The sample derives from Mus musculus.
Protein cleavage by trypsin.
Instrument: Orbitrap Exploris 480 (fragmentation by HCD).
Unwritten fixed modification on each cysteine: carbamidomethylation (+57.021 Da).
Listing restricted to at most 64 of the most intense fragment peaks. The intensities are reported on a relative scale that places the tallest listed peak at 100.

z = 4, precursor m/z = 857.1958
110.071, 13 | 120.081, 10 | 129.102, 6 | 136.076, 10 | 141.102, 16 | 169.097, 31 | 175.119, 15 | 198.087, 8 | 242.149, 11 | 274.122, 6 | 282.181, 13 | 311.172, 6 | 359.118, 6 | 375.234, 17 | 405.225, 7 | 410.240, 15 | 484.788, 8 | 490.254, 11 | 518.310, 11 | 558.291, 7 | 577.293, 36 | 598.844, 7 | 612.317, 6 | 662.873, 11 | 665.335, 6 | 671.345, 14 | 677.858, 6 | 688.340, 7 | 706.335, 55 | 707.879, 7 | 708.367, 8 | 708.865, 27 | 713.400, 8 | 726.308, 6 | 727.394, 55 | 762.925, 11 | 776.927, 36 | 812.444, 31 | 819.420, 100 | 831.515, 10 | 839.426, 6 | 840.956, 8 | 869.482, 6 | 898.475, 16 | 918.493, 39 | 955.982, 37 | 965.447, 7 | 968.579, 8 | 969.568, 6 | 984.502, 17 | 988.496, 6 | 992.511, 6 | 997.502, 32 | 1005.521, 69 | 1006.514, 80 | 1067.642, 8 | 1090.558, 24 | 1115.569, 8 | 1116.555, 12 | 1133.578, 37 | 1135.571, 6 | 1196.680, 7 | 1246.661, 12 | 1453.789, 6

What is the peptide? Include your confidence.
VPAHISLLHVEQEVAGDDTPALQSVLESDTVR
Certainty: secure
Runners-up: n/a

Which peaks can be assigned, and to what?
| m/z | ion |
|---|---|
| 175.119 | y1 |
| 375.234 | y3 |
| 577.293 | y5 |
| 706.335 | y6 |
| 819.420 | y7 |
| 918.493 | y8 |
| 1005.521 | y9 |
| 1133.578 | y10 |
| 1246.661 | y11 |
| 707.879 | y13++ |
| 405.225 | b4 |
| 518.310 | b5 |
| 831.515 | b8 |
| 968.579 | b9 |
| 484.788 | b9++ |
| 1067.642 | b10 |
| 1196.680 | b11 |
| 598.844 | b11++ |
| 662.873 | b12++ |
| 1453.789 | b13 |
| 727.394 | b13++ |
| 776.927 | b14++ |
| 812.444 | b15++ |
| 840.956 | b16++ |
| 898.475 | b17++ |
| 955.982 | b18++ |
| 1006.514 | b19++ |
| 671.345 | b19+++ |
| 1090.558 | b21++ |
| 988.496 | y9-NH3 |
| 1115.569 | y10-H2O |
| 1116.555 | y10-NH3 |
| 558.291 | y10-H2O++ |
| 997.502 | b19-H2O++ |
| 141.102 | internal PA-CO |
| 169.097 | internal PA |
| 242.149 | internal LQ |
| 282.181 | internal PAL |
| 359.118 | internal AGDD |
| 410.240 | internal PALQ |
| 110.071 | H immonium |

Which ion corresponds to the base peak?
The peak at m/z 819.420 is the ion y7, which here means the last 7 residues (LESDTVR), charge 1+.

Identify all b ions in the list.
b4, b5, b8, b9, b10, b11, b12, b13, b14, b15, b16, b17, b18, b19 and b21.

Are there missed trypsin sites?
No site was missed.